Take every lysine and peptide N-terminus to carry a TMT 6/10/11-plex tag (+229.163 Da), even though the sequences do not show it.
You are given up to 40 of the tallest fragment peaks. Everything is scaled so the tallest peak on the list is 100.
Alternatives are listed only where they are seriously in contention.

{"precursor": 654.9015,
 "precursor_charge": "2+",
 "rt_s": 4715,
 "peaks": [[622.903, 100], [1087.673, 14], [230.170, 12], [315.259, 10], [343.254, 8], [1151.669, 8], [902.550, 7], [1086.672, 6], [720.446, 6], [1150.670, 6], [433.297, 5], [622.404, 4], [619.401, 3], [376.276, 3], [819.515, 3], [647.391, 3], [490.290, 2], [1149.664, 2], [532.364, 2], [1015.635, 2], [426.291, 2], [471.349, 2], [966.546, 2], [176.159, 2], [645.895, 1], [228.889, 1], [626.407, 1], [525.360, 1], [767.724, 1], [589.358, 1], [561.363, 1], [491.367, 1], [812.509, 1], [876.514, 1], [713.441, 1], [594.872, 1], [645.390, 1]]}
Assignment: IM(ox)VTSVGK (confidence 99%)
Error: -0.3 ppm | Matched intensity: 76% | Cleavages seen: 7 of 7 | Order not shown by the fragments: none
Ion assignments:
precursor-CH4SO 2+	622.903
whole tag	230.170
a1	315.259
b1	343.254
y7-CH4SO	902.550
y5	720.446
y2	433.297
y4	619.401
y1	376.276
y6	819.515
b2	490.290
y3	532.364
b2-CH4SO	426.291
y7	966.546
precursor-H2O 2+	645.895
b4-CH4SO	626.407
b3-CH4SO	525.360
b3	589.358
a3	561.363
b6-CH4SO	812.509
b6	876.514
b5-CH4SO	713.441

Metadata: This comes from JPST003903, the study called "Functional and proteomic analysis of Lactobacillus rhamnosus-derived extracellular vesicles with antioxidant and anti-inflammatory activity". The sample was taken from Lacticaseibacillus rhamnosus. Recorded for this sample: strain: BS-Pro-8 (KCTC 15876BP); material: bacterial vesicles (extracellular vesicles and cell-derived vesicles, pooled); method: TMT 6-plex, nano-LC C18, Orbitrap Exploris 480; tmt channels: extracellular vesicles and cell-derived vesicles. Digestion protease: trypsin. Fragmentation | HCD.